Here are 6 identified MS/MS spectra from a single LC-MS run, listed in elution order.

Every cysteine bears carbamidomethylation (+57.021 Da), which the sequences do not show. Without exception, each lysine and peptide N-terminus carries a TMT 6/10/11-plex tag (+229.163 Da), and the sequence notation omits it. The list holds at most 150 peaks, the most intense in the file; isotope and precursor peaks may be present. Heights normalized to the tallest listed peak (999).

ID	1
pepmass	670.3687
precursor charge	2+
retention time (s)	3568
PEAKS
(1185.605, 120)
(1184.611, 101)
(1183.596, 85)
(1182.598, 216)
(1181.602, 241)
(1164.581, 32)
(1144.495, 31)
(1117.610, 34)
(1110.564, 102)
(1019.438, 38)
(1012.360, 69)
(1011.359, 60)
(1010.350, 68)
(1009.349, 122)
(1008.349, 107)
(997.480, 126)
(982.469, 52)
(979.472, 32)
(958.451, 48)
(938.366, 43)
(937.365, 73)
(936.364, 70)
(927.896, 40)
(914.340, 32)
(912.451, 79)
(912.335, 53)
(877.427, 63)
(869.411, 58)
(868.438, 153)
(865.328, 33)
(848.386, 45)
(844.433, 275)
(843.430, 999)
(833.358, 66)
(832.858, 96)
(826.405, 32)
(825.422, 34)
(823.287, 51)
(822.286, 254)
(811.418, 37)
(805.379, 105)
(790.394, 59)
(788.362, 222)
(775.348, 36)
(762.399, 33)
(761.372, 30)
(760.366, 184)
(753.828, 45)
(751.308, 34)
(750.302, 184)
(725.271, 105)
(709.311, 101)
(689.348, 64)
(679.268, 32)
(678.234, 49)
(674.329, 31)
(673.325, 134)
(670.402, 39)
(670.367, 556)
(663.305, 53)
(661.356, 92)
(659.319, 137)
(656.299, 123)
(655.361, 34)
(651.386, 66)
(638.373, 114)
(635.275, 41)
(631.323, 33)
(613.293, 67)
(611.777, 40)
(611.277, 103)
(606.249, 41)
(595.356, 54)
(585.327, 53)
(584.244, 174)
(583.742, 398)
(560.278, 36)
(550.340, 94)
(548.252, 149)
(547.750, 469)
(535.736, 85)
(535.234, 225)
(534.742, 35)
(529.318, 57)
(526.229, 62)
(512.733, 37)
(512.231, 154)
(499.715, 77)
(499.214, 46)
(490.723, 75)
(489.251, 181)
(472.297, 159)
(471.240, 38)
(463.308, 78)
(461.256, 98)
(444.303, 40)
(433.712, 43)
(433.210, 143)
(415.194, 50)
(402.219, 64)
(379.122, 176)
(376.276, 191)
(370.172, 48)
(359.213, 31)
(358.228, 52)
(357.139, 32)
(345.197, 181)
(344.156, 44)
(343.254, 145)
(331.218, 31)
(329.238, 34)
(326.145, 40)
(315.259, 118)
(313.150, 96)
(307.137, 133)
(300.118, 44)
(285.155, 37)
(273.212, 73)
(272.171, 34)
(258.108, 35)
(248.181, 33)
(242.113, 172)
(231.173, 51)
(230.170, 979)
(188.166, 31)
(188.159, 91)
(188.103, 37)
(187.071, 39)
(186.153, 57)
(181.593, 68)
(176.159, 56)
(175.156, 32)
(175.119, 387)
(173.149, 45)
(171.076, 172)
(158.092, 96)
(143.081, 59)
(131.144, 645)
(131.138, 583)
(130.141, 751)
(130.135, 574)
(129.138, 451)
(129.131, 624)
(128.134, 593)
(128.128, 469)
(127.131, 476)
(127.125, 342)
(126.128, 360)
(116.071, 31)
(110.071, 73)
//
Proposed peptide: LEGCTSSK
ID confidence: fairly high, 90%
Calculated mass: 1338.7219 Da
Peak labels:
126.128 → tag reporter
127.125 → tag reporter
127.131 → tag reporter
128.128 → tag reporter
128.134 → tag reporter
129.131 → tag reporter
129.138 → tag reporter
130.135 → tag reporter
130.141 → tag reporter
131.138 → tag reporter
131.144 → tag reporter
230.170 → intact tag
231.173 → intact tag M+1
315.259 → a_1
343.254 → b_1
376.276 → y_1
444.303 → a_2
463.308 → y_2
472.297 → b_2
529.318 → b_3
550.340 → y_3
651.386 → y_4
661.356 → parent-H2O++
670.367 → parent++
689.348 → b_4
762.399 → a_5
790.394 → b_5
811.418 → y_5
868.438 → y_6
877.427 → b_6
979.472 → y_7-H2O
997.480 → y_7

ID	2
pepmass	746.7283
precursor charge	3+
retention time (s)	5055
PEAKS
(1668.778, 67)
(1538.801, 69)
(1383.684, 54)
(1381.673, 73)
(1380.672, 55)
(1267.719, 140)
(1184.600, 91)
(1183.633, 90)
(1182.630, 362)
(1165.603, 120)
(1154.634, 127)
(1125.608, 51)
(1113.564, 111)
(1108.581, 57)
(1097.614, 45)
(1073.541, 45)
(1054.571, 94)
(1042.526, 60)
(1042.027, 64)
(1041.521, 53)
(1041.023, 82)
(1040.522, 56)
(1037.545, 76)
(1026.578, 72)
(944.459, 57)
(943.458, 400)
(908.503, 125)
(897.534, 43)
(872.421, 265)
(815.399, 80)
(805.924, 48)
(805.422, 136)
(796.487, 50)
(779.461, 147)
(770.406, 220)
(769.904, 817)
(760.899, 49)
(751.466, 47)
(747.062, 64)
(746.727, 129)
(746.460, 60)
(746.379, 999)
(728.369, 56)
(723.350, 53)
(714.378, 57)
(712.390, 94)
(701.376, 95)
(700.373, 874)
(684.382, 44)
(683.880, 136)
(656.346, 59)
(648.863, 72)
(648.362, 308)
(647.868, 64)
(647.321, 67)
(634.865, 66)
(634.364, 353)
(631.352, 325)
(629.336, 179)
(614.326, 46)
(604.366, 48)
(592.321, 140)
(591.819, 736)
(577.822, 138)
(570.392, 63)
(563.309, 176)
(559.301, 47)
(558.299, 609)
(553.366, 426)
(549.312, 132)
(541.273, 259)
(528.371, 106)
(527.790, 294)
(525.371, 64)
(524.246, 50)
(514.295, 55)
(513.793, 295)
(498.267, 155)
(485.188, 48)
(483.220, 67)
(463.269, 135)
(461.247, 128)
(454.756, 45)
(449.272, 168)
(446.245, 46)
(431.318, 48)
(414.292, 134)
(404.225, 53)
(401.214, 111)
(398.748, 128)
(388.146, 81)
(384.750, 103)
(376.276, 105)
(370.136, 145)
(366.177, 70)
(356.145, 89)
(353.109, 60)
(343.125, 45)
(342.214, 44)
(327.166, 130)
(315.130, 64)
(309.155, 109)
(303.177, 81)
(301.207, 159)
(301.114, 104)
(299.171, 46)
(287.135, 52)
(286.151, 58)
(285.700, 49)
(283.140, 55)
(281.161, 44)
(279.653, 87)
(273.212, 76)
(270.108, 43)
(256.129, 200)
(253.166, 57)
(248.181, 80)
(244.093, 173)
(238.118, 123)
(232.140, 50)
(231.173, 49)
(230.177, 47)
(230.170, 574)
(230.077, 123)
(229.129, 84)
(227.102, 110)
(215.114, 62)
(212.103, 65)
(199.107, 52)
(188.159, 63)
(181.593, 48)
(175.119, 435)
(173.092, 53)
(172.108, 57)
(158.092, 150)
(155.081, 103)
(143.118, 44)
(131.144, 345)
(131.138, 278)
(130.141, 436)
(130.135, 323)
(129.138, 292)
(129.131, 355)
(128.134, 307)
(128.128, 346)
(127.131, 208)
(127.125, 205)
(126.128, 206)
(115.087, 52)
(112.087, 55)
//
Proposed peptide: ALRPEEEAGIAGDAAPGTAGR
ID confidence: high, 99%
Calculated mass: 2237.1603 Da
Peak labels:
112.087 → Imm-R-NH3
126.128 → tag reporter
127.125 → tag reporter
127.131 → tag reporter
128.128 → tag reporter
128.134 → tag reporter
129.131 → tag reporter
129.138 → tag reporter
130.135 → tag reporter
130.141 → tag reporter
131.138 → tag reporter
131.144 → tag reporter
155.081 → internal-PG
158.092 → y_1-NH3
173.092 → internal-TA
175.119 → y_1
199.107 → internal-PE-CO
215.114 → y_2-NH3
227.102 → internal-PE
230.170 → intact tag
231.173 → intact tag M+1
232.140 → y_2
238.118 → internal-PGT-H2O
244.093 → internal-AGD
256.129 → internal-PGT
273.212 → a_1
279.653 → y_6++
285.700 → b_3++
286.151 → y_3-NH3
287.135 → internal-GTAG
299.171 → internal-GIAG
301.207 → b_1
303.177 → y_3
315.130 → internal-AGDA
327.166 → internal-APGT
356.145 → internal-PEE
398.748 → b_5++
404.225 → y_4
414.292 → b_2
454.756 → b_6-NH3++
461.247 → y_5
463.269 → b_6++
485.188 → internal-PEEE
527.790 → b_7++
541.273 → y_6-NH3
553.366 → b_3-NH3
558.299 → y_6
559.301 → y_6 M+1
563.309 → b_8++
570.392 → b_3
591.819 → b_9++
592.321 → b_9++ M+1
629.336 → y_7
648.362 → b_10++
648.863 → b_10++ M+1
683.880 → b_11++
684.382 → b_11++ M+1
700.373 → y_8
701.376 → y_8 M+1
712.390 → b_12++
746.727 → parent+++
747.062 → parent+++ M+1
760.899 → b_13-H2O++
769.904 → b_13++
770.406 → b_13++ M+1
779.461 → b_5-NH3
796.487 → b_5
805.422 → b_14++
805.924 → b_14++ M+1
815.399 → y_9
872.421 → y_10
908.503 → b_6-NH3
943.458 → y_11
944.459 → y_11 M+1
1026.578 → a_7
1037.545 → b_7-NH3
1054.571 → b_7
1097.614 → a_8
1108.581 → b_8-NH3
1113.564 → y_13
1125.608 → b_8
1154.634 → a_9
1165.603 → b_9-NH3
1182.630 → b_9
1183.633 → b_9 M+1
1184.600 → y_14
1538.801 → b_13
1668.778 → y_18

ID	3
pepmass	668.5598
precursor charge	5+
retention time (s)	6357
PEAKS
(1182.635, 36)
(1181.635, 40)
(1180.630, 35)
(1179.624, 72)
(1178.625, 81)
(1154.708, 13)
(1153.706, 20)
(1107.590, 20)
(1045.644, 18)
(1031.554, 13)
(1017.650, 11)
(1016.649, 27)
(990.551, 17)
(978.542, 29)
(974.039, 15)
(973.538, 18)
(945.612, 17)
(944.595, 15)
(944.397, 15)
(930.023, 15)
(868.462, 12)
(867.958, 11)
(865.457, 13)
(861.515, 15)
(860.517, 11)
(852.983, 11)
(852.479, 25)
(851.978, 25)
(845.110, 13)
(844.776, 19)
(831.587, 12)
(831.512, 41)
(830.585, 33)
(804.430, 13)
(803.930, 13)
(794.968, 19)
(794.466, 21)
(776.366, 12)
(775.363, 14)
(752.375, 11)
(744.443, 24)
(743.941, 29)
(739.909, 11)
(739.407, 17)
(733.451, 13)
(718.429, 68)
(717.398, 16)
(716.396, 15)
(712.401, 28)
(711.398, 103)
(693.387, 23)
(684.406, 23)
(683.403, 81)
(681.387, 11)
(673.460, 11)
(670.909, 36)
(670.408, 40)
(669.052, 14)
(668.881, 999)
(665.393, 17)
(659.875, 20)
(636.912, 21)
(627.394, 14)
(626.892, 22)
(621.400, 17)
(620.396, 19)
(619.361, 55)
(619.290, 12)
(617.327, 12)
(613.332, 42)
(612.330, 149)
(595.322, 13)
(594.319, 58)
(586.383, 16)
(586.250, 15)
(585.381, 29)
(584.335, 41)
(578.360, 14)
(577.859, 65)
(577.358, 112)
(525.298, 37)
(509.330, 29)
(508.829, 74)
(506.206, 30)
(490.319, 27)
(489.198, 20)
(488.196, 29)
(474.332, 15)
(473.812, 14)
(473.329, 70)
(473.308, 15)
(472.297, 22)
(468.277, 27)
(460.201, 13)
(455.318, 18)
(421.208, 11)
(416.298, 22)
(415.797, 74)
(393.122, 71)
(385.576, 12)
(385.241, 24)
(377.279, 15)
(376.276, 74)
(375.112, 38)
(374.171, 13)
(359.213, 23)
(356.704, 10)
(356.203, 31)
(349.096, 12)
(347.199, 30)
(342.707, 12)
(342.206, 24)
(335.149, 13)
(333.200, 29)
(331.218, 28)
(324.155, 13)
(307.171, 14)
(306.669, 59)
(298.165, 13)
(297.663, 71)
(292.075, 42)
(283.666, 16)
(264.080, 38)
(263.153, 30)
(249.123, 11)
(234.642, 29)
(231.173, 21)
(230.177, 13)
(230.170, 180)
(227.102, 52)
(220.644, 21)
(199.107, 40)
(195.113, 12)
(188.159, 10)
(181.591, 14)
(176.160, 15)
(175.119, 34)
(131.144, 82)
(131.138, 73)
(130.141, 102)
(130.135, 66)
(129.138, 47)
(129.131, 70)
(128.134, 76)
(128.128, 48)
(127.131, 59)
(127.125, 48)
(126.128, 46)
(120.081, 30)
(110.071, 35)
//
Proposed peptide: THGSVPPPEFDSGVDTFSVHADKPK
ID confidence: high, 99%
Calculated mass: 3337.7551 Da
Peak labels:
110.071 → Imm-H
120.081 → Imm-F
126.128 → tag reporter
127.125 → tag reporter
127.131 → tag reporter
128.128 → tag reporter
128.134 → tag reporter
129.131 → tag reporter
129.138 → tag reporter
130.135 → tag reporter
130.141 → tag reporter
131.138 → tag reporter
131.144 → tag reporter
195.113 → internal-PP
199.107 → internal-PE-CO
227.102 → internal-PE
230.170 → intact tag
231.173 → intact tag M+1
234.642 → b_2++
249.123 → internal-TF
263.153 → b_3++
297.663 → b_4-H2O++
298.165 → b_4-H2O++ M+1
306.669 → b_4++
307.171 → b_4++ M+1
324.155 → internal-PPE
331.218 → b_1
347.199 → b_5-H2O++
356.203 → b_5++
356.704 → b_5++ M+1
374.171 → internal-PEF
376.276 → y_1
377.279 → y_1 M+1
385.241 → y_6+++
385.576 → y_6+++ M+1
415.797 → y_3++
416.298 → y_3++ M+1
421.208 → internal-PPPE
455.318 → y_2-H2O
468.277 → b_2
473.308 → y_4++
473.329 → y_2
473.812 → y_4++ M+1
474.332 → y_2 M+1
489.198 → internal-PEFD
508.829 → y_5++
509.330 → y_5++ M+1
525.298 → b_3
577.358 → y_6++
577.859 → y_6++ M+1
578.360 → y_6++ M+2
584.335 → a_4
586.250 → internal-PPEFD
594.319 → b_4-H2O
595.322 → b_4-H2O M+1
612.330 → b_4
613.332 → b_4 M+1
626.892 → y_7++
627.394 → y_7++ M+1
670.408 → y_8++
670.909 → y_8++ M+1
681.387 → internal-HADK
683.403 → a_5
684.406 → a_5 M+1
693.387 → b_5-H2O
711.398 → b_5
712.401 → b_5 M+1
743.941 → y_9++
744.443 → y_9++ M+1
794.466 → y_10++
794.968 → y_10++ M+1
830.585 → y_3
831.587 → y_3 M+1
851.978 → y_11++
852.479 → y_11++ M+1
852.983 → y_11++ M+2
930.023 → y_13++
945.612 → y_4
973.538 → y_14++
974.039 → y_14++ M+1
1016.649 → y_5
1017.650 → y_5 M+1
1153.706 → y_6
1154.708 → y_6 M+1

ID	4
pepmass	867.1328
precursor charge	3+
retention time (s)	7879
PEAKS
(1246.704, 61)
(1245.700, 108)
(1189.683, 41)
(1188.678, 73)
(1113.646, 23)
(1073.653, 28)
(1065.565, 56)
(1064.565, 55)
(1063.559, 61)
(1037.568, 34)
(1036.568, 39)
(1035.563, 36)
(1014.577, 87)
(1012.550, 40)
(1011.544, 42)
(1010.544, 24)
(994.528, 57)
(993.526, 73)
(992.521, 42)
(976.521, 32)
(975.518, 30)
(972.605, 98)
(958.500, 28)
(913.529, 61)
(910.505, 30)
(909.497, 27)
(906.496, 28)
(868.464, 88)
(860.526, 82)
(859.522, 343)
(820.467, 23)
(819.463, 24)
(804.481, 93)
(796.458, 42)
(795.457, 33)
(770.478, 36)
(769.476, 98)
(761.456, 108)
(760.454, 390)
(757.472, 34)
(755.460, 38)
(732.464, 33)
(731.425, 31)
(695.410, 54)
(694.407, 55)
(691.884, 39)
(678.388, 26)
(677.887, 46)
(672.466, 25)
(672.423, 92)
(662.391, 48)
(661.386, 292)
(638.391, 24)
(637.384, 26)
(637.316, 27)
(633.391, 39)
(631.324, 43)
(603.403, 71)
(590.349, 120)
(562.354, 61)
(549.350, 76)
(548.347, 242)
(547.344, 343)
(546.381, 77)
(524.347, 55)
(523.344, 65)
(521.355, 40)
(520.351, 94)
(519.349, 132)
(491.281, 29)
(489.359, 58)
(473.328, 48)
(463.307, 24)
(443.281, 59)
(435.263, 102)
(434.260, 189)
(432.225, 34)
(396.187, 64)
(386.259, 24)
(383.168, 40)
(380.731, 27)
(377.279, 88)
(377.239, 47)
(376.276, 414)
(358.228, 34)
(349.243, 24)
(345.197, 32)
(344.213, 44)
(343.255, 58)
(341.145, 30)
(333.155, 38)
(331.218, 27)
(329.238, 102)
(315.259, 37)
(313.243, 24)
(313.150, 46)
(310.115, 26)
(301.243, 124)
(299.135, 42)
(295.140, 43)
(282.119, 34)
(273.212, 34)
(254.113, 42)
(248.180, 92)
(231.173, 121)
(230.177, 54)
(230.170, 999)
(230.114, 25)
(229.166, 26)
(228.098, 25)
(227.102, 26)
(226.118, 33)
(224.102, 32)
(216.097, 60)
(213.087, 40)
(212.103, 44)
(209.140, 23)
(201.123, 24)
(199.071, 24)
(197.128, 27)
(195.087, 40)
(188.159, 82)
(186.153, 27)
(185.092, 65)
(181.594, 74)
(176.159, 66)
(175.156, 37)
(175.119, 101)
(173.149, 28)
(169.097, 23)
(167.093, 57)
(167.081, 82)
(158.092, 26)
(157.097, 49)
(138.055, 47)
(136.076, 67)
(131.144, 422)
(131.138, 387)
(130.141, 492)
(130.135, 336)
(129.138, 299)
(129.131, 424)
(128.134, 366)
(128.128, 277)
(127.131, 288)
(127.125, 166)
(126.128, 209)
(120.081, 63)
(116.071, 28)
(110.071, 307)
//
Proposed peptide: FGIPSSSSAPSQTLTNTGNFK
ID confidence: high, 99%
Calculated mass: 2598.3695 Da
Peak labels:
120.081 → Imm-F
126.128 → tag reporter
127.125 → tag reporter
127.131 → tag reporter
128.128 → tag reporter
128.134 → tag reporter
129.131 → tag reporter
129.138 → tag reporter
130.135 → tag reporter
130.141 → tag reporter
131.138 → tag reporter
131.144 → tag reporter
230.170 → intact tag
231.173 → intact tag M+1
349.243 → a_1
376.276 → y_1
377.239 → b_1
377.279 → y_1 M+1
434.260 → b_2
435.263 → b_2 M+1
519.349 → a_3
520.351 → a_3 M+1
521.355 → a_3 M+2
523.344 → y_2
547.344 → b_3
548.347 → b_3 M+1
549.350 → b_3 M+2
637.384 → y_3
694.407 → y_4
731.425 → b_5
795.457 → y_5
909.497 → y_6
910.505 → y_6 M+1
992.521 → b_8
993.526 → y_7-NH3
994.528 → y_7-NH3 M+1
1010.544 → y_7
1035.563 → a_9
1036.568 → a_9 M+1
1037.568 → a_9 M+2
1063.559 → b_9
1064.565 → b_9 M+1
1065.565 → b_9 M+2

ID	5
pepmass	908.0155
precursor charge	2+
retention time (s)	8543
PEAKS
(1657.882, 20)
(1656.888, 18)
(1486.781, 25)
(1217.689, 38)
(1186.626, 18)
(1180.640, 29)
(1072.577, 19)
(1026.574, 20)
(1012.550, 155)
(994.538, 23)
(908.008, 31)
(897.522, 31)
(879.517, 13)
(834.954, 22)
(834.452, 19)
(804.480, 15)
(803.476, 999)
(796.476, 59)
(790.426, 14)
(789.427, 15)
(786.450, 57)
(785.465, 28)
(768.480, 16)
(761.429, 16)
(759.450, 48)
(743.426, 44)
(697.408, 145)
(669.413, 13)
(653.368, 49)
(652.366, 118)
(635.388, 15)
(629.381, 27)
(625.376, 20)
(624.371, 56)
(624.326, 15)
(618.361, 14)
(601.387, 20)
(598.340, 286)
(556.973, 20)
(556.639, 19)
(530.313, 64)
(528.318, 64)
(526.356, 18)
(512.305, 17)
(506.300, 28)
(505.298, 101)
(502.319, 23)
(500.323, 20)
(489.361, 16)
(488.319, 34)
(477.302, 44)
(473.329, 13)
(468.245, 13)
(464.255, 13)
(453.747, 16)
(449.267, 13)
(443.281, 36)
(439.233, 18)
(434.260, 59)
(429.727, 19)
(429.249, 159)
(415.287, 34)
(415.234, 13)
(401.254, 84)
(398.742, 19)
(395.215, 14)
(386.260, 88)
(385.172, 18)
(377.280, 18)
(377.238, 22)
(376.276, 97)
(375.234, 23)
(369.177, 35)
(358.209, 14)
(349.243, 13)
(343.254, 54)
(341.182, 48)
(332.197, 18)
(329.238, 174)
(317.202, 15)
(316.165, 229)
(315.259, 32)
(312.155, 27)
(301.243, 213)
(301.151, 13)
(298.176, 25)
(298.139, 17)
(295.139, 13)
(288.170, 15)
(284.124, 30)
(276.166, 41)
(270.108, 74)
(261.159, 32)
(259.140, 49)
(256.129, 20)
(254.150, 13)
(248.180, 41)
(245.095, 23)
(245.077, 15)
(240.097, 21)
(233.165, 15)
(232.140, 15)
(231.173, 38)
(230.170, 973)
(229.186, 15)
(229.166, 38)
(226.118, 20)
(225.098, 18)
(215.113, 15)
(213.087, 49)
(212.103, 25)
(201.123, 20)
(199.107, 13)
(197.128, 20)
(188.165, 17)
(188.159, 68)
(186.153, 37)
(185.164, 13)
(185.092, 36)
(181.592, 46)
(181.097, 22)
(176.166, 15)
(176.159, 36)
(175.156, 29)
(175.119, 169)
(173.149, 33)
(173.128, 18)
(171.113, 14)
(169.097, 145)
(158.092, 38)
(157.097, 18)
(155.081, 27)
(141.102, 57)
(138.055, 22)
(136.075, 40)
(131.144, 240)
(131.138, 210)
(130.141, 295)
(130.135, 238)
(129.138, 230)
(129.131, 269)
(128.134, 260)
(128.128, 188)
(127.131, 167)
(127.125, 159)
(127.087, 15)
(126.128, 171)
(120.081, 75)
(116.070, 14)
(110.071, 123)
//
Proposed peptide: VGPDVVTDPAFLVTR
ID confidence: high, 99%
Calculated mass: 1814.0141 Da; Source protein: U3 small nucleolar ribonucleoprotein protein IMP3 (IMP3, A0A8D0X6D5)
Peak labels:
120.081 → Imm-F
126.128 → tag reporter
127.087 → internal-GP-CO
127.125 → tag reporter
127.131 → tag reporter
128.128 → tag reporter
128.134 → tag reporter
129.131 → tag reporter
129.138 → tag reporter
130.135 → tag reporter
130.141 → tag reporter
131.138 → tag reporter
131.144 → tag reporter
141.102 → internal-PA-CO
155.081 → internal-GP
158.092 → y_1-NH3
169.097 → internal-PA
173.128 → internal-VT-CO
175.119 → y_1
185.092 → internal-PD-CO
201.123 → internal-VT
213.087 → internal-PD
230.170 → intact tag
231.173 → intact tag M+1
233.165 → internal-FL-CO
259.140 → y_2-NH3
261.159 → internal-FL
270.108 → internal-GPD
276.166 → y_2
284.124 → internal-DPA
301.243 → a_1
312.155 → internal-PDV
316.165 → internal-PAF
329.238 → b_1
332.197 → internal-AFL
358.209 → y_3-NH3
369.177 → internal-GPDV
375.234 → y_3
385.172 → internal-TDPA
386.260 → b_2
429.249 → internal-PAFL
488.319 → y_4
528.318 → internal-PAFLV
598.340 → b_4
618.361 → y_5-NH3
635.388 → y_5
669.413 → a_5
697.408 → b_5
768.480 → a_6
785.465 → y_7-H2O
786.450 → y_7-NH3
796.476 → b_6
803.476 → y_7
804.480 → y_7 M+1
879.517 → b_7-H2O
897.522 → b_7
908.008 → parent++
994.538 → b_8-H2O
1012.550 → b_8
1180.640 → b_10
1217.689 → y_11
1486.781 → y_14

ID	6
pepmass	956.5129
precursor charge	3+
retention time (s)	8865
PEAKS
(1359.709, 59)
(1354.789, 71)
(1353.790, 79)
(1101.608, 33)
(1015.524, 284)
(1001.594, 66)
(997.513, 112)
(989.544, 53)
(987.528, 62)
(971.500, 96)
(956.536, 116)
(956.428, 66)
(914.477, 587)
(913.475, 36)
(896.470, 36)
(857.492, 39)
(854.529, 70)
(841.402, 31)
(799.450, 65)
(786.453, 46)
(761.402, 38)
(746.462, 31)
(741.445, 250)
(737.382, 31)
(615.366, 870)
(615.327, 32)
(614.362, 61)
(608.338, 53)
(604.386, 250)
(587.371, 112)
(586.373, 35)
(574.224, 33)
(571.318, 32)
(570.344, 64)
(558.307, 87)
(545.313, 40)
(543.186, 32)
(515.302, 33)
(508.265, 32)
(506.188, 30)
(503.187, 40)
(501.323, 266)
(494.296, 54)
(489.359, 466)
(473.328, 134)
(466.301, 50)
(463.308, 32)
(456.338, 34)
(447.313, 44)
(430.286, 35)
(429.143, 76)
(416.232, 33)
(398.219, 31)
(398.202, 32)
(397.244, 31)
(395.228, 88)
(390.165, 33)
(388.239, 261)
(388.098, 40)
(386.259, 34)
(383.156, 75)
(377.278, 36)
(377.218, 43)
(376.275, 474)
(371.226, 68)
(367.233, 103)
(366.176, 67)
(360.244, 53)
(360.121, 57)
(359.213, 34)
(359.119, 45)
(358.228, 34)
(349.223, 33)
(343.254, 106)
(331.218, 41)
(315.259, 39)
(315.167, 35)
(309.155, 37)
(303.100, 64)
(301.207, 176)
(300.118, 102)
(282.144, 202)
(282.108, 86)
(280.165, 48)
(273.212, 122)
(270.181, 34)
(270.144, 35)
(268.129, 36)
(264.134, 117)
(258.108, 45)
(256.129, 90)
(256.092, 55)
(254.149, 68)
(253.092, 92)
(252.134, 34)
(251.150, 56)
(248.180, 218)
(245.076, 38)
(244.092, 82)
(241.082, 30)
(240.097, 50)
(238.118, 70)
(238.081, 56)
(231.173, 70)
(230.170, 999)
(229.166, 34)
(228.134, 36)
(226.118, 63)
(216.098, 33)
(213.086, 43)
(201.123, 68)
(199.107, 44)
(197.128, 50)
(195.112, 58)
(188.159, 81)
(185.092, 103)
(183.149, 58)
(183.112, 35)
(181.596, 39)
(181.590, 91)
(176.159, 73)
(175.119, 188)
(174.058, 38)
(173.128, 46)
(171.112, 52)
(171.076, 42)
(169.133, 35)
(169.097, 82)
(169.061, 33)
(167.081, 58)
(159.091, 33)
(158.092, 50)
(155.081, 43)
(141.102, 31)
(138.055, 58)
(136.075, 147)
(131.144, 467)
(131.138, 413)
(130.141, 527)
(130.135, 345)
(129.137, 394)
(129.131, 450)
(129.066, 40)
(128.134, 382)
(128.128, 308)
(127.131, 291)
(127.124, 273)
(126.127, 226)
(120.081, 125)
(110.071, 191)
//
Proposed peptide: ASLNPSDTPPSIVNEDFLHDLK
ID confidence: high, 99%
Calculated mass: 2866.5118 Da
Peak labels:
110.071 → Imm-H
120.081 → Imm-F
126.127 → tag reporter
127.124 → tag reporter
127.131 → tag reporter
128.128 → tag reporter
128.134 → tag reporter
129.131 → tag reporter
129.137 → tag reporter
130.135 → tag reporter
130.141 → tag reporter
131.138 → tag reporter
131.144 → tag reporter
167.081 → internal-PS-H2O
171.112 → internal-TP-CO
173.128 → internal-SL-CO
183.112 → internal-SL-H2O
185.092 → internal-PS
195.112 → internal-PP
199.107 → internal-TP
201.123 → internal-SL
216.098 → internal-NE-CO
228.134 → internal-LN
230.170 → intact tag
231.173 → intact tag M+1
244.092 → internal-NE
245.076 → internal-ED
251.150 → internal-LH
253.092 → internal-HD
264.134 → internal-PPS-H2O
273.212 → a_1
282.108 → internal-PSD-H2O
282.144 → internal-PPS
300.118 → internal-PSD
301.207 → b_1
315.167 → internal-SLN
359.119 → internal-NED
360.244 → a_2
366.176 → internal-LHD
371.226 → y_4++
376.275 → y_1
377.278 → y_1 M+1
388.239 → b_2
395.228 → internal-PPSI
397.244 → internal-PSIV
398.219 → internal-FLH
473.328 → a_3
489.359 → y_2
494.296 → internal-PPSIV
501.323 → b_3
506.188 → internal-NEDF
586.373 → y_3-H2O
587.371 → a_4
604.386 → y_3
608.338 → internal-PPSIVN
615.366 → b_4
741.445 → y_4
799.450 → b_6
854.529 → y_5
896.470 → b_7-H2O
914.477 → b_7
987.528 → a_8
997.513 → b_8-H2O
1001.594 → y_6
1015.524 → b_8
1359.709 → y_9

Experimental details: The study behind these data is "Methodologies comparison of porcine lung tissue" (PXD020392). Taxon: Sus scrofa domesticus. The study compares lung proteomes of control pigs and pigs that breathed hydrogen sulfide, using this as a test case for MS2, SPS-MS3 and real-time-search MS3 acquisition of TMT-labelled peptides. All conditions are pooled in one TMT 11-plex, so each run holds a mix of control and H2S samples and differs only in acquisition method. Sample details: material: lung tissue; tmt mix: control and hydrogen sulfide inhalation lung samples; fraction: fraction 4. Digestion: trypsin. For these measurements the instrument was Orbitrap Fusion Lumos and fragmentation was done by HCD.